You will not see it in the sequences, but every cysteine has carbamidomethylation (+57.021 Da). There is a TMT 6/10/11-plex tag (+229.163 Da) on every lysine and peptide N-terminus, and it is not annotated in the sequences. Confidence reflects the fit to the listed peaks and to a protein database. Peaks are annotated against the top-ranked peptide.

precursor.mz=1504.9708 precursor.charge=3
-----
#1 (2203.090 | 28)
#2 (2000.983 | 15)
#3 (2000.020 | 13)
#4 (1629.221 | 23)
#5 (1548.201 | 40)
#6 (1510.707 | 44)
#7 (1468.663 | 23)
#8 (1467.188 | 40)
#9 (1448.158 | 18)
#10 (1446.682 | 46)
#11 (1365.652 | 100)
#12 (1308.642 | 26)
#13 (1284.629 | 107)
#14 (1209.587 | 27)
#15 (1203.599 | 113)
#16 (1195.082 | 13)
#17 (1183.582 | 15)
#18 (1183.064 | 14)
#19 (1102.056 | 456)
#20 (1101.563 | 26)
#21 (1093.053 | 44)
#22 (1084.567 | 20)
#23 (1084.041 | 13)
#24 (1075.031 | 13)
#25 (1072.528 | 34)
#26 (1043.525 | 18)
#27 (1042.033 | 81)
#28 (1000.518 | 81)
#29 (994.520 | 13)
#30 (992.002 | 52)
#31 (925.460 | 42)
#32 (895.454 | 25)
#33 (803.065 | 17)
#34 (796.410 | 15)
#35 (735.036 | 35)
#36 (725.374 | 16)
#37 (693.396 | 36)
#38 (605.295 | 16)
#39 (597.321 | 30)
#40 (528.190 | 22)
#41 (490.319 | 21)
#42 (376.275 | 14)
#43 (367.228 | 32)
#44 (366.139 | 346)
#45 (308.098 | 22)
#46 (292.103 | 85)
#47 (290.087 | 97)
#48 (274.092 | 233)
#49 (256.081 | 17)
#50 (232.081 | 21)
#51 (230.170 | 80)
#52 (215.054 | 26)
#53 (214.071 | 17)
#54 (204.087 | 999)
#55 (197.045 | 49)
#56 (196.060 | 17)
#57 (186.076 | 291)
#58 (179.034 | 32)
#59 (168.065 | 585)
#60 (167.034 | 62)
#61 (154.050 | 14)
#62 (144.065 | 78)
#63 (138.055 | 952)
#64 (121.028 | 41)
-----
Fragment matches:
- HexNAc, 204.087
- HexNAc fragment, 138.055
- HexNAc-2H2O, 168.065
- Y1++, 1102.056
- HexHexNAc, 366.139
- HexNAc-H2O, 186.076
- NeuAc-H2O, 274.092
- Y2++, 1203.599
- Y3++, 1284.629
- Y4++, 1365.652
- NeuGc-H2O, 290.087
- NeuAc, 292.103
- Y0++, 1000.518
- cleaved tag, 230.170
- HexNAc fragment, 144.065
- Y5++, 1446.682
- b(11), 1510.707
- b(6), 925.460
- Y1+++, 735.036
- b(7), 1072.528
- b(1), 367.228
- b(3), 597.321
- Y1, 2203.090
- b(8), 1209.587
- b(9), 1308.642
- Hex2HexNAc, 528.190
- NeuGc, 308.098
- y(2), 490.319
- b(4), 725.374
- b(8)++, 605.295
- b(5), 796.410
- y(1), 376.275
- Y0, 2000.020
Putative peptide: HTEQAEFHVSDN(+2511.86)K isolated at M+1, probability 90%
Molecular formula: C176[13C]8H289N29[15N]2O98 | Theoretical neutral mass: 4510.8793 Da | Explained intensity: 86% | Cleavages seen: 10 of 12 | Precursor neutral mass: 4511.891 Da (M+1 peak) | Order taken from the database: T2-E3, S10-D11

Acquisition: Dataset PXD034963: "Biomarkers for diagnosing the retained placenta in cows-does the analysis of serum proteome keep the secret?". This one is from Bos taurus. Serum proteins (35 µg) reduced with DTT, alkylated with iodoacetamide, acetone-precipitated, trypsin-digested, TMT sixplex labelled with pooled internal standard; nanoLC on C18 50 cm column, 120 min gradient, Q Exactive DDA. Experimental condition: material: serum; time: 12-24 h after calving; mixed groups: retained placenta and physiologic puerperium samples plus pooled internal standard. Enzymatic digestion was performed using trypsin. Source instrument: Q Exactive.